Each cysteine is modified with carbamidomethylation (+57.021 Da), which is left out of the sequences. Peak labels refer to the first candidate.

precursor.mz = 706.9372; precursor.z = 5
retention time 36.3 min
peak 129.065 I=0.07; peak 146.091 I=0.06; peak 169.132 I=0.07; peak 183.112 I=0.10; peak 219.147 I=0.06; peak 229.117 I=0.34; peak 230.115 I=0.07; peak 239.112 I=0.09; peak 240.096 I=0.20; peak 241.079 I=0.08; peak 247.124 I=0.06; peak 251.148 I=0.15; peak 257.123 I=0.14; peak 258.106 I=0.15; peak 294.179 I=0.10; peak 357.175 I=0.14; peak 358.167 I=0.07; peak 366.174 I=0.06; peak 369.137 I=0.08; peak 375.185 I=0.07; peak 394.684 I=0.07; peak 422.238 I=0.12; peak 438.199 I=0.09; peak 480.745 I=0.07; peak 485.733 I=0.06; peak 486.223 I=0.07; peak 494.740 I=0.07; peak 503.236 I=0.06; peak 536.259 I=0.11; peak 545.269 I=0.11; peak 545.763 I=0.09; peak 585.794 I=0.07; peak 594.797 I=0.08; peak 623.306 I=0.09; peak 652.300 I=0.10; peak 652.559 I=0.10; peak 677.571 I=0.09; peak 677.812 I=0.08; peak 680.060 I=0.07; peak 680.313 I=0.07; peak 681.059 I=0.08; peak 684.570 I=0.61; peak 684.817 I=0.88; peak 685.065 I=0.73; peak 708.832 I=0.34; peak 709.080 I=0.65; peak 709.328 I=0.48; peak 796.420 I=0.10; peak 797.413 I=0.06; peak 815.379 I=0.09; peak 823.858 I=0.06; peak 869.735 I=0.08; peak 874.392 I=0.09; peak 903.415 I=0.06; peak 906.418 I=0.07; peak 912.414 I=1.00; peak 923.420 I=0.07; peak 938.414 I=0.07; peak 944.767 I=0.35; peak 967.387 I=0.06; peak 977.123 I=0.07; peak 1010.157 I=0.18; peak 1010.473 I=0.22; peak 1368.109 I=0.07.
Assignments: y2 (247.124) | y3 (375.185) | y4 (503.236) | y7 (796.420) | b2 (251.148) | b3 (366.174) | b7^2 (394.684) | b8^2 (438.199) | b9^2 (494.740) | b10^2 (545.269) | b11^2 (594.797) | b12^2 (623.306) | b25^2 (1368.109) | b25^3 (912.414) | b26^3 (944.767) | b27^3 (977.123) | y2-H2O (229.117) | y3-H2O (357.175) | y4-NH3 (486.223) | b9-H2O^2 (485.733) | b10-H2O^2 (536.259) | b11-H2O^2 (585.794) | internal PPV (294.179) | internal PPVQ (422.238)
Plausible peptides:
1. LHDLHGDSITVGADGEKVDRPDDYEPPVQQEV 90%
Molecular formula: C151H232N42O56; Calculated monoisotopic mass: 3529.6597 Da; Explained intensity: 34%; Cleavages seen: 14 of 31; Protein match: Small ribosomal subunit protein eS1 (rps-3A, P48154); Residues: 226-257; Taxon: Caenorhabditis elegans; Precursor neutral mass: 3529.650 Da; Order not shown by the fragments: L1-H2, L4-D7, A13-E25, E31-V32

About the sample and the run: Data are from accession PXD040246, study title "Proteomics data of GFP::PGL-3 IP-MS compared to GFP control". Organism(s): Caenorhabditis elegans. Sample details: material: embryos; treatment: heat stress (26 °C); extract: GFP-Trap immunoprecipitation. Protease for the digest: trypsin. Measured on Orbitrap Exploris 480 (HCD).